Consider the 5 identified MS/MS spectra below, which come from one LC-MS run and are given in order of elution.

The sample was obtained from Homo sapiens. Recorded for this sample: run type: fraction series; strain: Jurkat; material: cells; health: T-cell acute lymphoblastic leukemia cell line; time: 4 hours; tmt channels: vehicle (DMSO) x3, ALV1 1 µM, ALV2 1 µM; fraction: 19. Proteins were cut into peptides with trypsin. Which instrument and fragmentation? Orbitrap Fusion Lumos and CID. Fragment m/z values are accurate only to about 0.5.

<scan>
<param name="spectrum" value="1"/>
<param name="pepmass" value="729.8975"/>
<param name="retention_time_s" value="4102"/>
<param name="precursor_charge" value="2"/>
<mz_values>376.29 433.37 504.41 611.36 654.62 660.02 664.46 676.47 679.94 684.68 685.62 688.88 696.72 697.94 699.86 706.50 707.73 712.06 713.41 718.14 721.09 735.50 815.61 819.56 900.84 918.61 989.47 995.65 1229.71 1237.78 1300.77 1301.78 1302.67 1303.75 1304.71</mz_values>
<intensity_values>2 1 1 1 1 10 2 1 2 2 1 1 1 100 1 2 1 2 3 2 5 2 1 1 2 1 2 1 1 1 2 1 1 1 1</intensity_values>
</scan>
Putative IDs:
* (tmt)-SM(ox)FIAC(cam)AGK(tmt), 90%
Formula: C58[13C]8H109N13[15N]2O17S2; Precursor mass error: +1.9 ppm; Bonds covered: 0 of 8; Measured neutral mass: 1457.780 Da
Explained peaks: 721.09: prec-H2O++

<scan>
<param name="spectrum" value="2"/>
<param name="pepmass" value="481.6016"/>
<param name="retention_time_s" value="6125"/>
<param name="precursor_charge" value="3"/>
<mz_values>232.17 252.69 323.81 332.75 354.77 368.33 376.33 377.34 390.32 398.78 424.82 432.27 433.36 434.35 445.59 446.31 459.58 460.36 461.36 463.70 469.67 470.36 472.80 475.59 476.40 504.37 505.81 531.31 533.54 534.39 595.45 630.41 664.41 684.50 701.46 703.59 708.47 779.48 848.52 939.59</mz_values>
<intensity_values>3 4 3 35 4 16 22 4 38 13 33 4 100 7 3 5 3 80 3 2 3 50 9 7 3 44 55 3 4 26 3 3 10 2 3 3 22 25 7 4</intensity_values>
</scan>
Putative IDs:
* (tmt)-SMFIAC(cam)AGK(tmt), 99%
Formula: C58[13C]8H109N13[15N]2O16S2; Precursor mass error: +0.2 ppm; Bonds covered: 6 of 8; Measured neutral mass: 1441.783 Da
Explained peaks: 252.69: y3++, 332.75: y4++, 354.77: b4++, 368.33: y5++, 376.33: y1, 377.34: y1 iso1, 390.32: b5++, 424.82: y6++, 433.36: y2, 434.35: y2 iso1, 470.36: b6++, 504.37: y3, 505.81: b7++, 534.39: b8++, 595.45: b3, 664.41: y4, 708.47: b4, 779.48: b5, 848.52: y6, 939.59: b6

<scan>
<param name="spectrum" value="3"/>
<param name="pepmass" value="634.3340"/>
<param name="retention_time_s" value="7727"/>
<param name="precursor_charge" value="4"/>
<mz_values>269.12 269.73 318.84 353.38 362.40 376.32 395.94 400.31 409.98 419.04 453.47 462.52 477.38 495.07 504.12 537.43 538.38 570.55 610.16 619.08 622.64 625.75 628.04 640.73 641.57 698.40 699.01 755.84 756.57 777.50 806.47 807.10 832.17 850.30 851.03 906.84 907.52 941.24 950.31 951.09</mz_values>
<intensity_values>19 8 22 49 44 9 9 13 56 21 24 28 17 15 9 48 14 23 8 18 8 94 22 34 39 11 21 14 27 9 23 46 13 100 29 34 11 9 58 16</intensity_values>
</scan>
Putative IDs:
* (tmt)-GLHVSLSTDDPMQFHYTK(tmt), 99%
Formula: C108[13C]8H178N26[15N]2O33S; Precursor mass error: +1.1 ppm; Bonds covered: 12 of 17; Measured neutral mass: 2533.307 Da
Explained peaks: 318.84: b4++, 362.40: b5++, 376.32: y1, 400.31: b2, 419.04: b6++, 462.52: b7++, 477.38: y2, 537.43: b3, 538.38: b3 iso1, 570.55: b9++, 619.08: b10-H2O++, 628.04: b10++, 640.73: y3 or y8++, 698.40: y9++, 755.84: y10++, 777.50: y4, 850.30: y12++, 906.84: y13++, 907.52: y5-NH3, 941.24: y14-H2O++, 950.31: y14++

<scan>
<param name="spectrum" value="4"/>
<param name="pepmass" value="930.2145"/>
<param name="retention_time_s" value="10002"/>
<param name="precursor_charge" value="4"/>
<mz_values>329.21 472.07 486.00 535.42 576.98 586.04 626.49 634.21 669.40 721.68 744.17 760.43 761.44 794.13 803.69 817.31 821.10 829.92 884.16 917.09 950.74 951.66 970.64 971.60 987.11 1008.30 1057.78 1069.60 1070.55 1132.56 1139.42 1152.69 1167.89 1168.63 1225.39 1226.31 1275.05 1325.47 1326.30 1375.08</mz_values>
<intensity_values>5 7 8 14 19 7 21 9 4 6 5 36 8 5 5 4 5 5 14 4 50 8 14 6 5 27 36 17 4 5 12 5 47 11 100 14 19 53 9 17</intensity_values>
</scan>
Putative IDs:
* (tmt)-VPSSC(cam)PIVTVDGYVDPSGGDRFC(cam)LGQLSNVHR, 90%
Formula: C157[13C]4H254N45[15N]O51S2; Precursor mass error: +1.3 ppm; Bonds covered: 13 of 31; Measured neutral mass: 3716.829 Da
Explained peaks: 329.21: b1, 486.00: b7++, 535.42: b8++, 586.04: b9++, 634.21: y17+++, 744.17: y12++, 760.43: b5, 761.44: b5 iso1, 817.31: y22+++, 829.92: y14++, 884.16: y24+++, 917.09: y25+++, 950.74: y17++, 970.64: b7, 971.60: b7 iso1, 987.11: y27+++, 1008.30: y18++, 1057.78: y19++, 1069.60: b8, 1070.55: b8 iso1, 1139.42: y20++, 1152.69: b9-H2O, 1167.89: y21++, 1225.39: y22++, 1275.05: y23++, 1325.47: y24++, 1375.08: y25++

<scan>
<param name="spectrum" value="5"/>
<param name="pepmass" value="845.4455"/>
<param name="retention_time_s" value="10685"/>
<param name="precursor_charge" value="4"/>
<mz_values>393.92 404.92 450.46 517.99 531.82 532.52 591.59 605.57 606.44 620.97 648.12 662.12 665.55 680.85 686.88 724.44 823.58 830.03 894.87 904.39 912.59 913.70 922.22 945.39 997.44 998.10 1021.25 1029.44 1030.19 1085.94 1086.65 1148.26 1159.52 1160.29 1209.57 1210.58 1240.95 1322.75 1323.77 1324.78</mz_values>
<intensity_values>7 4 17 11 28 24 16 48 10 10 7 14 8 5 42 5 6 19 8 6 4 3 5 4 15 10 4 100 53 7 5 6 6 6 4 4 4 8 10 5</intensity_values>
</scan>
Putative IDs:
* (tmt)-VHC(cam)C(cam)LYFIPATGHSLRPLDIEFM(ox)K(tmt), 90%
Formula: C148[13C]8H242N36[15N]2O39S3; Precursor mass error: +1.1 ppm; Bonds covered: 7 of 23; Measured neutral mass: 3377.753 Da
Explained peaks: 393.92: b4++, 450.46: b5++, 531.82: b6++, 605.57: b7++, 662.12: b8++, 912.59: y5, 945.39: y14++, 1029.44: y16++, 1085.94: y17++, 1159.52: y18++, 1209.57: b7, 1240.95: y19++, 1322.75: b8